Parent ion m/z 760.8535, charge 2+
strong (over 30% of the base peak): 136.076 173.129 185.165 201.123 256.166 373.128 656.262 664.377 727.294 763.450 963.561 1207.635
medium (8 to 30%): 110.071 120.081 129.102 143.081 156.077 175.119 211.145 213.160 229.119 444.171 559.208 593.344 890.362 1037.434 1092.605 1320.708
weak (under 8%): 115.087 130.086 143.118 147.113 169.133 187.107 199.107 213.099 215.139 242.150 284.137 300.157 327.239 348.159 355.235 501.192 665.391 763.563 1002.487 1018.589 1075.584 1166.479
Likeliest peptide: AALVEFYAPWC[Carbamidomethyl]GH (confidence 0.99)
Chemical formula: C72H97N17O18S
Intensity explained: 60%
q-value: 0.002
Observed mass: 1519.692 Da
Residues the ladder does not order: none
Peaks accounted for:
110.07: immonium H
115.09: a2+
120.08: immonium F
136.08: immonium Y
143.08: b2+
156.08: y1+
185.17: LV-CO internal
201.12: VE-CO internal
213.10: y2+
213.16: LV internal
229.12: VE internal
256.17: b3+
284.14: PW internal
327.24: a4+
355.24: b4+
373.13: y3+
444.17: PWC[Carbamidomethyl] internal
501.19: PWC[Carbamidomethyl]G internal
559.21: y4+
656.26: y5+
727.29: y6+
890.36: y7+
1037.43: y8+
1166.48: y9+

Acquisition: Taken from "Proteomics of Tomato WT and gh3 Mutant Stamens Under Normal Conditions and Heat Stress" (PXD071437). organism=Solanum lycopersicum. Sample conditions: strain: Micro-Tom; material: stamens from 10 mm floral buds. Proteolysis was carried out with trypsin. Analysis was carried out on Q Exactive.